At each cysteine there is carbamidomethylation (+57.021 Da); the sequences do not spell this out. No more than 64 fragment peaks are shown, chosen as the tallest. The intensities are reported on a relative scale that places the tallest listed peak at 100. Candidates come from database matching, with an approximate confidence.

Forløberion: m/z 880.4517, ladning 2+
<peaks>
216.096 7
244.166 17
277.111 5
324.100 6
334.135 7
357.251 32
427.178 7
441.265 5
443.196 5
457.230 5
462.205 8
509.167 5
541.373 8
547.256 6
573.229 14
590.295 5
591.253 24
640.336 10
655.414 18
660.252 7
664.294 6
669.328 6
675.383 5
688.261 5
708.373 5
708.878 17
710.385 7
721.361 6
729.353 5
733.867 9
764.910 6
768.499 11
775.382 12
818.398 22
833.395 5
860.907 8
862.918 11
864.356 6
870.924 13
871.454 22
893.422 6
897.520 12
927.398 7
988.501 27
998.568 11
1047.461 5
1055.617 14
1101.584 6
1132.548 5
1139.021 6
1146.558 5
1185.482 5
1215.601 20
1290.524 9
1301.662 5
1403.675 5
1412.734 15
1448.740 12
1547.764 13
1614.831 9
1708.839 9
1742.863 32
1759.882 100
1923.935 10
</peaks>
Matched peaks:
244.17	y2
357.25	y3
462.21	b4
541.37	y5
573.23	b5-18
655.41	y6
688.26	b6-17
768.50	y7
871.45	precursor-18^2
1055.62	y10
1412.73	y13
1759.88	precursor
Best candidate: EFANENGTELNAILPK
Est. probability: 99%
PTMs: none
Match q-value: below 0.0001
Neutral mass: 1758.889 Da

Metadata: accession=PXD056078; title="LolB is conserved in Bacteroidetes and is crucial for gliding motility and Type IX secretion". The origin of the sample is Flavobacterium johnsoniae. Protein cleavage by trypsin. Spectrometer: timsTOF Pro.